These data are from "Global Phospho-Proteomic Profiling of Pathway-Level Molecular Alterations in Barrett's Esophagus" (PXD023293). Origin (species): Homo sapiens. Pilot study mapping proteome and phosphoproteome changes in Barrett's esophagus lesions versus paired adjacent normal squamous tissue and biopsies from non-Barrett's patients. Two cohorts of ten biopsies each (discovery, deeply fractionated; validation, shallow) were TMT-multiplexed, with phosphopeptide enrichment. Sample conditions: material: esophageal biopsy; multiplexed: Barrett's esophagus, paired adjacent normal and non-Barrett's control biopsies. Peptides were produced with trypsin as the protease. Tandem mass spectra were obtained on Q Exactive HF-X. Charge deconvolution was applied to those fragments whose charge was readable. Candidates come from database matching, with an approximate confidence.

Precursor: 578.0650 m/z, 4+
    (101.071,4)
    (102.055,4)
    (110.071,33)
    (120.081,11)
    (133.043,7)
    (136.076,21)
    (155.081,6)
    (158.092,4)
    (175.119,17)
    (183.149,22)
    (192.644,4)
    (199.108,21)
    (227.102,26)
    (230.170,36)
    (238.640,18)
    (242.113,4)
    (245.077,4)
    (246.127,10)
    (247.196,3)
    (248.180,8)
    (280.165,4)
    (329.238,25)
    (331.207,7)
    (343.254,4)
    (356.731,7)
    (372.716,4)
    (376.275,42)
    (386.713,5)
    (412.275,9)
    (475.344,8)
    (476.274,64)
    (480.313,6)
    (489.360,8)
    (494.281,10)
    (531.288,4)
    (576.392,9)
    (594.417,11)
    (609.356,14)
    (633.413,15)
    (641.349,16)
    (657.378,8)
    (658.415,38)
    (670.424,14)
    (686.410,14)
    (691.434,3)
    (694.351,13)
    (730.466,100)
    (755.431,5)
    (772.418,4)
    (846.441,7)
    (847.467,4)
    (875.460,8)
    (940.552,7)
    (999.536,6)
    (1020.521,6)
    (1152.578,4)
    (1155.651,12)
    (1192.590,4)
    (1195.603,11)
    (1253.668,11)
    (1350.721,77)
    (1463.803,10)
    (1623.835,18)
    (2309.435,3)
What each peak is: 175.119 (y1 +R); 331.207 (y3 +VG); 531.288 (y5 +AE); 694.351 (y6 +Y); 1253.668 (y9 +SK[TMT6plex]D); 1350.721 (y10 +P); 1463.803 (y11 +L); 1623.835 (y12 +C[Carbamidomethyl]); 329.238 (b1 +[TMT6plex]-V); 476.274 (b2 +M[Oxidation]); 686.410 (b4 +PI); 846.441 (b5 +C[Carbamidomethyl]); 158.092 (y1-NH3); 412.275 (b2-CH4SO); 658.415 (a4); 657.378 (internal PSK[TMT6plex]D); 102.055 (immonium E); 133.043 (immonium C(cam)); 136.076 (immonium Y); 230.170 (intact tag)
Best candidate: [TMT6plex]-VM[Oxidation]PIC[Carbamidomethyl]LPSK[TMT6plex]DYAEVGR
How sure: 0.99
Not ruled out: none
PTMs: a TMT 6/10/11-plex tag on the N-terminus, oxidation on M2, carbamidomethylation on C5 and a TMT 6/10/11-plex tag on K9
Molecular formula: C96[13C]8H171N23[15N]2O29S2
Theoretical neutral mass: 2308.2325 Da
Precursor mass error: -0.7 ppm
Explained intensity: 43%
Bonds covered: 10 of 15
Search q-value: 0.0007
Protein match: Haptoglobin (HP, P00738)
Precursor neutral mass: 2308.231 Da